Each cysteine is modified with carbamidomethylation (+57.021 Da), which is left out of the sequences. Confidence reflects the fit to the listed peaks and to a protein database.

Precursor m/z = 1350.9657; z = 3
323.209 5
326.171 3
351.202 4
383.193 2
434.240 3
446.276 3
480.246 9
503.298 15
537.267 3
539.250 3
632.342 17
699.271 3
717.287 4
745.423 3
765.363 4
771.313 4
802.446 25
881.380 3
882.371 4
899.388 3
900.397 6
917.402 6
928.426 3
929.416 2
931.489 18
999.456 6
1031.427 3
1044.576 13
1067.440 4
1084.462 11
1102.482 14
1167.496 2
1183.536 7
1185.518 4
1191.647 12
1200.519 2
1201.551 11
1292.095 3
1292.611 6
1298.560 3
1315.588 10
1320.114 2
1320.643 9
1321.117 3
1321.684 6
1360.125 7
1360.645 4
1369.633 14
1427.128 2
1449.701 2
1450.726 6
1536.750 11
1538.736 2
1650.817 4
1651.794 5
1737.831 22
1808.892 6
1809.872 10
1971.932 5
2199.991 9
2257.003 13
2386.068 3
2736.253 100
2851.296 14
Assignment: ELAENCTVNAVNPGPVEGPMYASNSEEFLEGIEGWIK
Posterior probability: 99%
Competing matches: n/a
PTMs: only the fixed ones
Formula: C177H268N44O61S2
Mass error: +2.2 ppm
Intensity explained: 71%
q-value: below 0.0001
Species: Sordaria macrospora
Order not shown by the fragments: E1-C6, T7-V8, G14-V16, E17-G18, P19-M20, W35-K37
Interpreted peaks:
326.17 int PVE
351.20 int PGPV
383.19 int GPVE
446.28 y3
480.25 int PGPVE
503.30 y4
537.27 int PGPVEG
539.25 b5-18
632.34 y5
699.27 b6-18
717.29 b6
745.42 y6
802.45 y7
899.39 b8-18
917.40 b8
931.49 y8
1031.43 b9
1044.58 y9
1084.46 b10-18
1102.48 b10
1183.54 b11-18
1191.65 y10
1201.55 b11
1298.56 b12-17
1315.59 b12
1320.11 y24^2+
1360.13 y25-17^2+
1449.70 y12
1536.75 y13
1650.82 y14
1737.83 y15
1808.89 y16
1971.93 y17
2199.99 y19
2386.07 y21
2736.25 y25

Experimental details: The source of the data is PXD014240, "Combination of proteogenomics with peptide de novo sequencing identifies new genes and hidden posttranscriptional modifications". organism=Sordaria macrospora. Protease: trypsin.